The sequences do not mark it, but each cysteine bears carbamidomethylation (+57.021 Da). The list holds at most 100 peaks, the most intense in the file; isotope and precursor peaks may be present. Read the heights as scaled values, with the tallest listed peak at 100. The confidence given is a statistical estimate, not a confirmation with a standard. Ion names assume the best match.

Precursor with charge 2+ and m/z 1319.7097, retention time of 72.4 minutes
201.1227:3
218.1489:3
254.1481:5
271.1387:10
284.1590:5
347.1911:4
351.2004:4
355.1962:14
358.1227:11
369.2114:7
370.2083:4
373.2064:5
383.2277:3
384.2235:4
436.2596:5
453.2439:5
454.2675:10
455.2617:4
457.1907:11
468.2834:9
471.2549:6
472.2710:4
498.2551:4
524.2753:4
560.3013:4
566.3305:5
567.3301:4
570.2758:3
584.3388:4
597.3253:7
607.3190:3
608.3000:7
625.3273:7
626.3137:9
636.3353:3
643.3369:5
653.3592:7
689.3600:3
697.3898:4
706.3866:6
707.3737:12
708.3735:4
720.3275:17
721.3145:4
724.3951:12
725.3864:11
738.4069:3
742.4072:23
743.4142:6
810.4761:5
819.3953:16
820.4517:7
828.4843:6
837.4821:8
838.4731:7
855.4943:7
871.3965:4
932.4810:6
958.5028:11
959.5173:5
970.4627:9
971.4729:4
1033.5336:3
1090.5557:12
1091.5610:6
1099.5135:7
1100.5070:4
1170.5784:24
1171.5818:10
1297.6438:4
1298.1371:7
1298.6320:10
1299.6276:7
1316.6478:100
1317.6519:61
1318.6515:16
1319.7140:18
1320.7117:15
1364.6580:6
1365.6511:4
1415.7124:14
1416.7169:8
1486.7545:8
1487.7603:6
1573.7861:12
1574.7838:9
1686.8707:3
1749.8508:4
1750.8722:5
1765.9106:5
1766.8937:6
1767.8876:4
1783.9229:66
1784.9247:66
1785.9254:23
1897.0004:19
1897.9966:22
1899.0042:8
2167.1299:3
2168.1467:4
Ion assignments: 218.1489 y2 +AK, 347.1911 y3 +E, 560.3013 y5 +NV, 720.3275 y6 +C, 819.3953 y7 +V, 932.4810 y8 +I, 1033.5336 y9 +T, 1090.5557 y10 +G, 1316.6478 y12 +PE, 1415.7124 y13 +V, 1486.7545 y14 +A, 1573.7861 y15 +S, 1686.8707 y16 +L, 1783.9229 y17 +P, 1897.0004 y18 +L, 2167.1299 y21 +GNV, 373.2064 b4, 472.2710 b5 +V, 643.3369 b7 +GN, 742.4072 b8 +V, 855.4943 b9 +L, 201.1227 y2-NH3, 1765.9106 y17-H2O, 254.1481 b3-H2O, 355.1962 b4-H2O, 454.2675 b5-H2O, 625.3273 b7-H2O, 626.3137 b7-NH3, 724.3951 b8-H2O, 725.3864 b8-NH3, 837.4821 b9-H2O, 838.4731 b9-NH3, 271.1387 int. VGN, 369.2114 int. PLSA, 370.2083 int. VGNV, 384.2235 int. GNVL, 498.2551 int. PEGTI, 597.3253 int. PEGTIV, 743.4142 b8 M+1, 1091.5610 y10 M+1, 1317.6519 y12 M+1, 1318.6515 y12 M+2, 1416.7169 y13 M+1, 1487.7603 y14 M+1, 1574.7838 y15 M+1, 1784.9247 y17 M+1, 1785.9254 y17 M+2, 1897.9966 y18 M+1, 1899.0042 y18 M+2, 2168.1467 y21 M+1
Possible peptides:
1. ASLTVGNVLPLSAVPEGTIVCNVEAK 0.99
Monoisotopic mass: 2637.4048 Da
Precursor error: +0.0 ppm
Backbone bonds with an ion: 18 of 25
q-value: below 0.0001
From protein: 60S ribosomal protein L8 (PTTT1_LOCUS7106, A0A8J9X1P9)
Position in protein: 88-113
Protein's organism: Phaeodactylum tricornutum

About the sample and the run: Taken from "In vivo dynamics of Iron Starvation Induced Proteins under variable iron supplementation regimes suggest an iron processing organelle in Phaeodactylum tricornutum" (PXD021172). Organism: Phaeodactylum tricornutum. Conditions of this sample: material: cells. Peptides were generated by digestion with trypsin. The mass spectrometer was Q Exactive Plus.